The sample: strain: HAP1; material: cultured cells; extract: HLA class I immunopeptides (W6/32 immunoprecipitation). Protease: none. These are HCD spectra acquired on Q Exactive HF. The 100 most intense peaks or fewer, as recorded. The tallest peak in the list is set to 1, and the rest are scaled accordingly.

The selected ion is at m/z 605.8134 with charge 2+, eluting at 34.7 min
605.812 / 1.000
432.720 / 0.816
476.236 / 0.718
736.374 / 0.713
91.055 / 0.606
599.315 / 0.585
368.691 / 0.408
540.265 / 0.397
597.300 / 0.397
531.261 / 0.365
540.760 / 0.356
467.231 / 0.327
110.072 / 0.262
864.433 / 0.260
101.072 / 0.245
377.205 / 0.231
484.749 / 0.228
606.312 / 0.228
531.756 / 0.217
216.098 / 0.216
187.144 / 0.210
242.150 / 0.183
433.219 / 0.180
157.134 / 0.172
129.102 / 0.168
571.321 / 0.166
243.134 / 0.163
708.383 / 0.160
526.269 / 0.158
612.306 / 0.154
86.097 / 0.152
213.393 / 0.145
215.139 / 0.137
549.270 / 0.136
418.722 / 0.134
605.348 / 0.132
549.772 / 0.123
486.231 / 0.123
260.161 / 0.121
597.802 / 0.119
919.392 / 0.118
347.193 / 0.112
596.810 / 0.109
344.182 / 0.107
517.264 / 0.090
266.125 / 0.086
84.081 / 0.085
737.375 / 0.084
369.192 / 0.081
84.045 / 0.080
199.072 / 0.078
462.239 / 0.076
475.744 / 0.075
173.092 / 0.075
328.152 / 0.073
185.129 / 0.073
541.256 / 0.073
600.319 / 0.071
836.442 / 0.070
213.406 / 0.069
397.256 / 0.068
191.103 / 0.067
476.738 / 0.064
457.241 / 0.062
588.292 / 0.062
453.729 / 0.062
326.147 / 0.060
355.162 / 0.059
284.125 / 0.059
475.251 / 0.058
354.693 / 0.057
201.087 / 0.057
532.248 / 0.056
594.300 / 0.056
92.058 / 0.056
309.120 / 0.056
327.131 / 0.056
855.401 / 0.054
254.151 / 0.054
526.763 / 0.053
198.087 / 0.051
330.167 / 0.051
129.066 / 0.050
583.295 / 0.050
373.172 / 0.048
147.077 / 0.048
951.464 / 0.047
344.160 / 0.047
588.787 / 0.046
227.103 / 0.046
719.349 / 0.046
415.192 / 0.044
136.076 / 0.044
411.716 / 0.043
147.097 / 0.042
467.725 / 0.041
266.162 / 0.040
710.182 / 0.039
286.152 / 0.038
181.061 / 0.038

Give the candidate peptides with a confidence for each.
1) REEAIHQSQL	near certain

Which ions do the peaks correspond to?
260.16 (y2); 347.19 (y3); 475.25 (y4); 612.31 (y5); 286.15 (b2); 415.19 (b3); 486.23 (b4); 599.32 (b5); 736.37 (b6); 368.69 (b6++); 864.43 (b7); 432.72 (b7++); 951.46 (b8); 476.24 (b8++); 540.27 (b9++); 242.15 (y2-H2O); 243.13 (y2-NH3); 330.17 (y3-NH3); 457.24 (y4-H2O); 594.30 (y5-H2O); 719.35 (b6-NH3); 467.23 (b8-H2O++); 467.73 (b8-NH3++); 531.26 (b9-H2O++); 531.76 (b9-NH3++); 571.32 (a5); 708.38 (a6); 836.44 (a7); 596.81 (parent-H2O++); 597.30 (parent-NH3++); 605.81 (parent++); 157.13 (internal AI-CO); 173.09 (internal EA-CO); 185.13 (internal AI); 198.09 (internal QS-H2O); 201.09 (internal EA); 216.10 (internal QS); 266.13 (internal HQ); 326.15 (internal QSQ-H2O); 344.16 (internal QSQ); 84.05 (Imm-E-H2O); 86.10 (Imm-L/I); 101.07 (Imm-Q); 110.07 (Imm-H); 369.19 (b6++ iso1); 433.22 (b7++ iso1); 476.74 (b8++ iso1); 597.80 (parent-NH3++ iso1); 600.32 (b5 iso1); 606.31 (parent++ iso1); 737.38 (b6 iso1)